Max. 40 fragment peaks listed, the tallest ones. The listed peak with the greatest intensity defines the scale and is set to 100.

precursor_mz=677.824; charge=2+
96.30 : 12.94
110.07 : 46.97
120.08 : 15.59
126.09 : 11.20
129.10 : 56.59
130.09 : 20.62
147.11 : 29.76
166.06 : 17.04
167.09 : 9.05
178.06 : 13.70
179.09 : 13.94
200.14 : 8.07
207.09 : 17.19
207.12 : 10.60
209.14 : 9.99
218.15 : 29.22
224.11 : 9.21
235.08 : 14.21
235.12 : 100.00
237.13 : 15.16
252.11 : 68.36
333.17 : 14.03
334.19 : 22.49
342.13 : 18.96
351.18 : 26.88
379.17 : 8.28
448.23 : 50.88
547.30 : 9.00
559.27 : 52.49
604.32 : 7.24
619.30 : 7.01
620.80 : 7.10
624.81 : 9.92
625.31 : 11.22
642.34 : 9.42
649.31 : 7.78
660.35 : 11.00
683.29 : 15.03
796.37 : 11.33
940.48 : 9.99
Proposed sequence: GH(cam)VM(ox)NALPEDAK
Estimated probability: 0.50
Close rivals: (cam)-GHVM(ox)NALPEDAK (confidence 0.25)
Localization is not certain.
Observed mass: 1353.633 Da
Ions assigned (best match):
| m/z | ion |
|---|---|
| 147.11 | y1 |
| 218.15 | y2 |
| 333.17 | y3 |
| 559.27 | y5 |
| 649.31 | y11^2 |
| 252.11 | b2 |
| 351.18 | b3 |
| 683.29 | b6 |
| 796.37 | b7 |
| 129.10 | y1-H2O |
| 130.09 | y1-NH3 |
| 200.14 | y2-H2O |
| 940.48 | y9-CH4SO |
| 619.30 | b6-CH4SO |
| 224.11 | a2 |
| 342.13 | internal-PED |
| 110.07 | Imm-H |

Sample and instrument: Sample from Escherichia coli. The proteins had been digested by trypsin. Instrument and fragmentation method: Q Exactive, HCD.